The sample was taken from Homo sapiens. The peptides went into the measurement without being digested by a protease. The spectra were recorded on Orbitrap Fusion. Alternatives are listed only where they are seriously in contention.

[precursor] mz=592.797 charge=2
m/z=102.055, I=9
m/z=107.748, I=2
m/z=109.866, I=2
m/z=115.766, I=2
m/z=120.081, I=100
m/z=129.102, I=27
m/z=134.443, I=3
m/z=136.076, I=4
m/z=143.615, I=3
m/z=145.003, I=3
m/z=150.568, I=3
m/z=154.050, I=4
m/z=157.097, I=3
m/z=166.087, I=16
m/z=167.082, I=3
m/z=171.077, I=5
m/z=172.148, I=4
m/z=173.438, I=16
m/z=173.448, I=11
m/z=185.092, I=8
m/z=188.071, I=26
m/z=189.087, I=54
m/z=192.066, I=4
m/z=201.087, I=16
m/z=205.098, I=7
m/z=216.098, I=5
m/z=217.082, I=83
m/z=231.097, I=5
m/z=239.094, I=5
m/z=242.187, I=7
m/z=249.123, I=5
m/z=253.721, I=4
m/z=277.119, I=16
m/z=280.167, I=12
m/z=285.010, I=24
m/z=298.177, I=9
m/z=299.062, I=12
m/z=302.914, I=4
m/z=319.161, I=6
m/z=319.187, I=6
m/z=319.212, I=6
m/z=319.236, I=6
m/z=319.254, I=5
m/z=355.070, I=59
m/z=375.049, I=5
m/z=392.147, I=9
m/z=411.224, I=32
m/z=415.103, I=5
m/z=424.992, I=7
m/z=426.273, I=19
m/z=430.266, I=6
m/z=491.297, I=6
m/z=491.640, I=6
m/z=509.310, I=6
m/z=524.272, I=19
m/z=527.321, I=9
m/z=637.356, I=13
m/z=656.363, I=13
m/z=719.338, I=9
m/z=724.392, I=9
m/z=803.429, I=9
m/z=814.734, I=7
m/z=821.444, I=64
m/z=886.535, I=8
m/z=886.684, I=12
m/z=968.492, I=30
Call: SEFPSIKTEF - high
Modified residues: none
Molecular formula: C55H81N11O18
Bond coverage: 6 of 9
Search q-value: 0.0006
From protein: Centromere-associated protein E (CENPE, Q02224)
Residues: 2249-2258
Species: Homo sapiens
Residues the ladder does not order: S1-E2, K7-E9
Fragment annotation: 166.087 y1 | 524.272 y4 | 637.356 y5 | 724.392 y6 | 821.444 y7 | 411.224 y7²⁺ | 217.082 b2 | 277.119 y2-H2O | 803.429 y7-H2O | 189.087 a2 | 157.097 PS-CO internal | 167.082 PS-H2O internal | 185.092 PS internal | 231.097 TE internal | 242.187 IK internal | 280.167 PSI-H2O internal | 298.177 PSI internal | 426.273 PSIK internal | 430.266 SIKT internal | 527.321 PSIKT internal | 656.363 PSIKTE internal | 102.055 E immonium | 120.081 F immonium